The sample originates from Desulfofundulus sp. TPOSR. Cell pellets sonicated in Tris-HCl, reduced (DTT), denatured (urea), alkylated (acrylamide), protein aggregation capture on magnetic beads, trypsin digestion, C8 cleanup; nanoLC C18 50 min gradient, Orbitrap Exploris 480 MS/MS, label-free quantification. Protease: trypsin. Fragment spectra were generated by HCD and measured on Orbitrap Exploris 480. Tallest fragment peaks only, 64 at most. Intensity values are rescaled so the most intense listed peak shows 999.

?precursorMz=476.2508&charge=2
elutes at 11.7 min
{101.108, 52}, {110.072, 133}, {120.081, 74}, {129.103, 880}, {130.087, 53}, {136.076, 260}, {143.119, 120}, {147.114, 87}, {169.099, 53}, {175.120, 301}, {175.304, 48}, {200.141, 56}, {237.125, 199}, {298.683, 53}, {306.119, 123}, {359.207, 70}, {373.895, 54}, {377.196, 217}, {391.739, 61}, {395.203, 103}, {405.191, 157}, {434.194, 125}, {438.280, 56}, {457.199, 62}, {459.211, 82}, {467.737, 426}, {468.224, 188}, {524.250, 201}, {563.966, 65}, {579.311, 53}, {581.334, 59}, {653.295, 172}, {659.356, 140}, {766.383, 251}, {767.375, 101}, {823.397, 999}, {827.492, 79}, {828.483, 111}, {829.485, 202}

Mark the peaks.
a1 = 101.108, immonium Y = 136.076, b2-NH3 = 169.099, y1 = 175.120, y3-H2O = 377.196, y3 = 395.203, precursor-NH3++ = 467.737, y4 = 524.250, y5 = 653.295, y6 = 766.383, y7 = 823.397

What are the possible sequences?
KGLEEGYR (confident, 99%)

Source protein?
Uncharacterized 2Fe-2 and 4Fe-4S clusters-containing protein, contains DUF4445 domain (SAMN02745219_03404, A0A1M6MDG4, Desulfofundulus thermosubterraneus), residues 73 to 80.

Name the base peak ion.
The peak at m/z 823.397 is assigned to y7, which represents the last 7 residues (GLEEGYR), charge 1+.